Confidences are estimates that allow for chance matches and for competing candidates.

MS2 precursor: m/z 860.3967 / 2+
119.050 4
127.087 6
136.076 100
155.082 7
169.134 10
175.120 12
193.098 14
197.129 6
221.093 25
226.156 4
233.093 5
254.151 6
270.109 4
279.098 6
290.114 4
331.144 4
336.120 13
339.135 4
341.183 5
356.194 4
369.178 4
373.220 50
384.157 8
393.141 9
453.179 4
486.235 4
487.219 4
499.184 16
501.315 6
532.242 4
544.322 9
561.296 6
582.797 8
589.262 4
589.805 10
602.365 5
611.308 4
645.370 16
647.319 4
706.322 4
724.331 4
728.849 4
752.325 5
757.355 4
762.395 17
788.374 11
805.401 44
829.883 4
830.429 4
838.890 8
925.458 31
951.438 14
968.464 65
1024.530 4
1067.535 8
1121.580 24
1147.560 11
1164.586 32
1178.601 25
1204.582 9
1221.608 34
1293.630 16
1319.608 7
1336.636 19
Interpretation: YGYDGPVYC[Carbamidomethyl]TK[Carbamyl]PTR - 90%
Mods: carbamidomethylation on C9 and carbamylation on K11
Intensity explained: 73%
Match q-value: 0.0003
Source protein: Transcription termination factor FttA (fttA, Q6LZD5)
Neutral mass: 1718.779 Da
Order not shown by the fragments: Y1-G2, P12-T13
Ions assigned:
y1 175.120
y3 373.220
y4 544.322
y5 645.370
y6 805.401
y7 968.464
y8 1067.535
y9 1164.586
y9(2+) 582.797
y10 1221.608
y10(2+) 611.308
y11 1336.636
b2 221.093
b3 384.157
b4 499.184
b7 752.325
y3-NH3 356.194
y6-NH3 788.374
y7-NH3 951.438
y9-NH3 1147.560
y10-NH3 1204.582
y11-NH3 1319.608
a2 193.098
a7 724.331
int(GP-CO) 127.087
int(GP) 155.082
int(PV-CO) 169.134
int(PV) 197.129
int(GPV) 254.151
int(DGP) 270.109
int(YD) 279.098
int(GYD) 336.120
int(DGPV) 369.178
int(GYDG) 393.141
Imm-Y 136.076

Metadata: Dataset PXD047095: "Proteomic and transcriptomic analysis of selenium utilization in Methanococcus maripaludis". Species: Methanococcus maripaludis. The study asks which genes and proteins of the methanogenic archaeon Methanococcus maripaludis respond to selenium supply. Five replicate cultures grown with selenite (culture 0) were serially passaged eight times in selenium-free medium (cultures 1 to 8), and the proteome and transcriptome of selenium-adequate and selenium-depleted cells were compared. Selenium sources and putative transporter mutants were further tested with a reporter strain. Sample details: strain: JJ (DSM 2067); genome: CP026606; material: cells; medium: McSe medium. Enzyme: trypsin. Measured on Q Exactive (HCD).